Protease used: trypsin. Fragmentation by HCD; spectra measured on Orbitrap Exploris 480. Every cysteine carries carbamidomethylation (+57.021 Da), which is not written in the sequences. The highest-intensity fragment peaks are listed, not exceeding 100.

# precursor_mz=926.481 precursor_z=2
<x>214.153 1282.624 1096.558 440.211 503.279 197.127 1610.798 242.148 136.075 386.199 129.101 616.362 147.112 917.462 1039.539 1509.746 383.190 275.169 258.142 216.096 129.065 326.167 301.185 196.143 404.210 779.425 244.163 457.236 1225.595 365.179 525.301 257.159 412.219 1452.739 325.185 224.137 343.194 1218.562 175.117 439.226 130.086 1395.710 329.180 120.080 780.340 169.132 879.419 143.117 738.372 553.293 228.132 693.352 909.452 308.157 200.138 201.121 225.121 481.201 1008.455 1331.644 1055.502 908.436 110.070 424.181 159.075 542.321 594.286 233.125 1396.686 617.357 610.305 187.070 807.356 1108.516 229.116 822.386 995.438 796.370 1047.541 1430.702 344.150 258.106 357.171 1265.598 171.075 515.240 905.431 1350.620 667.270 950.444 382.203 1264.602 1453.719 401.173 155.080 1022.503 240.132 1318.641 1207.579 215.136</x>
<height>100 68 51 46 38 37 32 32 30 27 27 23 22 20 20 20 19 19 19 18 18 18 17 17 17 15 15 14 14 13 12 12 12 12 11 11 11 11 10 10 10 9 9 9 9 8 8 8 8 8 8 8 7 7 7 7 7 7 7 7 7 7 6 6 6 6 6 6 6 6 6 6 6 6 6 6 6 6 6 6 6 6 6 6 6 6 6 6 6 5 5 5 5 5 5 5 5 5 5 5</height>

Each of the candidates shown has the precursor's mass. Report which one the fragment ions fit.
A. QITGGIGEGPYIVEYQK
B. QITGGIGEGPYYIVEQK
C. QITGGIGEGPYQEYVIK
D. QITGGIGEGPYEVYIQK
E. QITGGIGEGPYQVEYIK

Choice B, QITGGIGEGPYYIVEQK. Per candidate, the matched b and y ions number 14 for A, 17 for B, 13 for C, 14 for D and 13 for E.

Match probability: 99%
Peak identities: 129.101 y1-H2O; 130.086 y1-NH3; 136.075 immonium Y; 147.112 y1; 155.080 int GP; 159.075 int TG; 187.070 int GE; 197.127 int IT-H2O; 201.121 int VE-CO; 214.153 a2; 215.136 int IT; 216.096 int TGG; 224.137 b2-H2O; 225.121 b2-NH3; 228.132 int GGI; 229.116 int VE; 242.148 b2; 257.159 y2-H2O; 258.106 int EQ; 258.142 y2-NH3; 275.169 y2; 325.185 b3-H2O; 326.167 b3-NH3; 329.180 int ITGG; 343.194 b3; 357.171 int VEQ; 382.203 b4-H2O; 383.190 b4-NH3; 386.199 y3-H2O; 404.210 y3; 424.181 int PYY; 439.226 b5-H2O; 440.211 b5-NH3; 457.236 b5; 481.201 int GPYY; 503.279 y4; 553.293 b6-NH3; 616.362 y5; 738.372 b8-H2O; 779.425 y6; 796.370 b9-NH3; 917.462 prec-H2O²⁺; 1022.503 y8-NH3; 1039.539 y8; 1055.502 b11-H2O; 1096.558 y9; 1207.579 y10-H2O; 1218.562 b12-H2O; 1225.595 y10; 1264.602 y11-H2O; 1265.598 y11-NH3; 1282.624 y11; 1331.644 b13-H2O; 1395.710 y12; 1452.739 y13; 1509.746 y14; 1610.798 y15